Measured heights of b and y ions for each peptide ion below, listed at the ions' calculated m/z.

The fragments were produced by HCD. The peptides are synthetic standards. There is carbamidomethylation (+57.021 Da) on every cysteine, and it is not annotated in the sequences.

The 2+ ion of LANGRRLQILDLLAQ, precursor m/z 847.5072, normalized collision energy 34
147.076 22 y1+
185.128 5 b2+
218.114 7 y2+
391.243 2 b7++
455.272 2 b8++
568.357 4 b10++
625.870 100 b11++
682.412 12 b12++
738.954 12 b13++
774.473 11 b14++

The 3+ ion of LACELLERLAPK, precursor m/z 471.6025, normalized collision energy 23
147.113 2 y1+
185.128 19 b2+
244.166 5 y2+
315.203 1 y3+
345.159 3 b3+
357.219 1 y6++
413.761 2 y7++
470.303 5 y8++
474.202 1 b4+
493.260 3 b8++
534.824 14 y9++
549.802 1 b9++
585.321 1 b10++
614.840 100 y10++
650.358 54 y11++
985.514 2 b8+

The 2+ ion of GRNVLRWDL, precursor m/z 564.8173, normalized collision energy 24
132.102 3 y1+
214.130 3 b2+
247.129 2 y2+
328.173 2 b3+
348.717 6 b6++
433.208 2 y3+
441.756 2 b7++
499.270 100 b8++
540.325 4 b5+
702.393 4 y5+
801.462 3 y6+
915.505 9 y7+

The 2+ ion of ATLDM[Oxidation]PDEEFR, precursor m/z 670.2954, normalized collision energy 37
173.092 18 b2+
175.119 16 y1+
286.176 1 b3+
322.187 33 y2+
396.680 7 y6++
401.203 9 b4+
451.230 11 y3+
470.197 2 y7++
548.238 1 b5+
580.273 40 y4+
695.299 10 y5+
792.352 100 y6+
939.388 7 y7+
1018.403 1 b9+
1054.415 7 y8+
1167.499 1 y9+

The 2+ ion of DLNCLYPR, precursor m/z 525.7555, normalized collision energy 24
175.119 6 y1+
229.118 39 b2+
272.172 92 y2+
343.161 14 b3+
354.679 4 y5++
411.700 55 y6++
435.235 79 y3+
468.242 5 y7++
503.192 18 b4+
548.319 55 y4+
616.276 11 b5+
708.350 62 y5+
779.339 9 b6+
822.393 100 y6+
876.392 1 b7+

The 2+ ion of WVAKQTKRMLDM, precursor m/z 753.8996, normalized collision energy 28
286.155 26 b2+
357.192 15 b3+
575.807 15 y9++
611.326 82 y10++
613.346 8 b5+
621.861 40 b10++
660.860 21 y11++
665.311 13 y5+
679.374 100 b11++
793.406 10 y6+
894.454 16 y7+
1022.512 38 y8+
1150.607 14 y9+
1221.644 37 y10+

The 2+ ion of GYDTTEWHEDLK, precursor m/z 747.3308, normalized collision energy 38
147.113 75 y1+
221.092 84 b2+
260.197 100 y2+
336.119 51 b3+
375.224 31 y3+
414.206 3 y6++
437.167 10 b4+
504.266 52 y4+
529.251 1 y8++
538.214 1 b5+
637.288 4 y10++
641.325 88 y5+
667.257 3 b6+
827.405 51 y6+
853.336 3 b7+
956.447 23 y7+
990.395 4 b8+
1057.495 23 y8+
1158.543 13 y9+
1234.465 5 b10+
1273.570 14 y10+

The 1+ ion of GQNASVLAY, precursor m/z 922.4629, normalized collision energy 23
182.081 1 y1+
186.087 4 b2+
253.118 2 y2+
300.130 4 b3+
366.202 2 y3+
371.167 18 b4+
458.199 12 b5+
465.271 4 y4+
552.303 6 y5+
557.268 58 b6+
623.340 2 y6+
670.352 66 b7+
737.383 5 y7+
741.389 100 b8+

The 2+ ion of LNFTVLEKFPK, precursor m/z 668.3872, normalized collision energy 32
147.113 9 y1+
228.134 100 b2+
244.166 56 y2+
375.203 17 b3+
391.234 27 y3+
430.766 4 y7++
476.250 9 b4+
481.289 7 y8++
519.329 20 y4+
554.824 26 y9++
575.319 4 b5+
611.845 20 y10++
648.372 26 y5+
688.403 2 b6+
761.456 56 y6+
817.445 3 b7+
860.524 45 y7+
945.540 2 b8+
961.572 51 y8+
1092.609 9 b9+
1108.640 34 y9+
1189.662 1 b10+
1222.683 7 y10+

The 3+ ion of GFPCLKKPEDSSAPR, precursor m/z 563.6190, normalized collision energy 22
136.589 1 y2++
175.119 1 y1+
205.097 15 b2+
272.172 1 y2+
302.150 1 b3+
343.209 1 y3+
429.701 13 y8++
462.181 1 b4+
493.749 9 y9++
517.273 7 y5+
529.279 2 b9++
557.796 8 y10++
575.265 3 b5+
586.792 6 b10++
614.338 9 y11++
630.308 1 b11++
632.300 4 y6+
694.354 13 y12++
703.360 1 b6+
709.343 1 b13++
742.880 100 y13++
757.869 1 b14++
761.342 1 y7+
831.455 3 b7+
858.395 4 y8+
986.490 1 y9+
1114.585 1 y10+